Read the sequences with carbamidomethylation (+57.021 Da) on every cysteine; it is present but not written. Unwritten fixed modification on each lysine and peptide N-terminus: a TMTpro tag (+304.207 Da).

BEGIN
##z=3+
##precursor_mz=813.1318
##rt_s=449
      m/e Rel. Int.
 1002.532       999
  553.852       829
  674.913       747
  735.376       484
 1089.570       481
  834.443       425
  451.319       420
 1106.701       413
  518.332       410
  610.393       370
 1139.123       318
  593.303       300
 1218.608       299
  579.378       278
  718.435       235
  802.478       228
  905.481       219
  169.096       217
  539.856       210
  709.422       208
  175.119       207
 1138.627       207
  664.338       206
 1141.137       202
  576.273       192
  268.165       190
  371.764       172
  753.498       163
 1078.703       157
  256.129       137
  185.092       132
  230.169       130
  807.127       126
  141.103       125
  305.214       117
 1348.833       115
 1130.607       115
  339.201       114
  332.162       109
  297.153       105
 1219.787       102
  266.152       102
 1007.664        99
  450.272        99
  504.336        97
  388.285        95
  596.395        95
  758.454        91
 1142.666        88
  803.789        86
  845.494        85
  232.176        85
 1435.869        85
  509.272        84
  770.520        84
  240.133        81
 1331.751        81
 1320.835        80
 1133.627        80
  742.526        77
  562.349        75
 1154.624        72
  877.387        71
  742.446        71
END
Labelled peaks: 175.119 = y1+ +R, 593.303 = y5+, 297.153 = y5++, 664.338 = y6+ +A, 735.376 = y7+ +A, 834.443 = y8+ +V, 905.481 = y9+ +A, 1002.532 = y10+ +P, 1089.570 = y11+ +S, 1218.608 = y12+ +E, 770.520 = b4+, 518.332 = b7++ +PPA, 1106.701 = b8+ +A, 553.852 = b8++, 1219.787 = b9+ +I, 610.393 = b9++, 1348.833 = b10+ +E, 674.913 = b10++, 1435.869 = b11+ +S, 718.435 = b11++, 802.478 = b13++ +PA, 576.273 = y5-NH3+, 753.498 = b4-NH3+, 709.422 = b11-H2O++, 758.454 = b12-NH3++, 742.526 = a4+, 1078.703 = a8+, 1320.835 = a10+, 807.127 = p-H2O+++, 141.103 = int. PA-CO, 169.096 = int. PA, 185.092 = int. SP, 240.133 = int. PAA, 256.129 = int. SPA, 266.152 = int. PPA, 268.165 = int. PAV, 332.162 = int. PAY, 339.201 = int. PAVA, 450.272 = int. PPAAI, 305.214 = cleaved tag
Possible identities: {"VRPLPPAAIESPAVAAPAYSR": "confident, 99%"}
Modifications: only the fixed ones | Chemical formula: C105[13C]7H182N28[15N]2O30 | Theoretical neutral mass: 2436.3814 Da | Matched intensity: 75% | Organism: Homo sapiens | Order not shown by the fragments: V1-L4, P5-A7, P17-S20

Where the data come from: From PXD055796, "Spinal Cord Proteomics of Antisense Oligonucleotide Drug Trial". Source organism: Homo sapiens. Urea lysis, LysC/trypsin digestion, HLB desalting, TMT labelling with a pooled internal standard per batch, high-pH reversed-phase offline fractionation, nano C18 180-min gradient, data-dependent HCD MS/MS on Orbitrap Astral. Recorded for this sample: run type: fraction series; material: spinal cord tissue; extract: high-pH reversed-phase peptide fraction; fraction: 06. Digestion protease: trypsin. Fragment spectra were generated by HCD and measured on Orbitrap Astral.